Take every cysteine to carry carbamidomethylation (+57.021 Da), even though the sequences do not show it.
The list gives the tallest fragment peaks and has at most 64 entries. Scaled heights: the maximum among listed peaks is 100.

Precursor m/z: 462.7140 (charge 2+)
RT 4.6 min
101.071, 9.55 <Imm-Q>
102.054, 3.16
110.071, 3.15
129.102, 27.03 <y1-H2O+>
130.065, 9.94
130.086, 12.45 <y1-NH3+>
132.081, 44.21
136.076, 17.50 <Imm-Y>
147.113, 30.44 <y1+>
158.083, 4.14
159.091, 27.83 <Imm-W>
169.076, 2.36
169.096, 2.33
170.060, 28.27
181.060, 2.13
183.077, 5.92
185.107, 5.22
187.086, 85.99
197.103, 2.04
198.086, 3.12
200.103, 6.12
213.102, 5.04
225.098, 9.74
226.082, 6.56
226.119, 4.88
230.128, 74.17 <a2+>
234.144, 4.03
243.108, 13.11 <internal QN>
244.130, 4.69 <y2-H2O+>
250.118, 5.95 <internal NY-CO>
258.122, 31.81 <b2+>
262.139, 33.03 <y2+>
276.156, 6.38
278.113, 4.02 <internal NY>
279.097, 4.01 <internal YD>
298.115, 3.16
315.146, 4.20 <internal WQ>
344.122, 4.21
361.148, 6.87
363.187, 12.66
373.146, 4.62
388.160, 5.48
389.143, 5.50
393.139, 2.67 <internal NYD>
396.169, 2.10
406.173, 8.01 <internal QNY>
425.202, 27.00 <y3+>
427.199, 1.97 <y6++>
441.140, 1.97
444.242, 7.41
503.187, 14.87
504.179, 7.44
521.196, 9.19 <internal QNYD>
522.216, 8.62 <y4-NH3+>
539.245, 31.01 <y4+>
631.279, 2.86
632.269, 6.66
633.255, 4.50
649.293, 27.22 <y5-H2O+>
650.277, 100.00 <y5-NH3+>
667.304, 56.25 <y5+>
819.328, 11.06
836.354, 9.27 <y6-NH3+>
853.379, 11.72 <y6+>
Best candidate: AWQNYDK (confidence 0.99)
Formula: C42H57N11O13 | Calculated mass: 923.4137 Da | Precursor error: -0.3 ppm | Backbone bonds with an ion: 6 of 6 | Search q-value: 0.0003 | Precursor neutral mass: 923.413 Da | Residues the ladder does not order: none

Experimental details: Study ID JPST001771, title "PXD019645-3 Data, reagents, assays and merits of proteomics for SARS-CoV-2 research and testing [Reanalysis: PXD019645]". Conditions of this sample: material: cells. Proteins were proteolysed with trypsin. The data come from Orbitrap Fusion Lumos.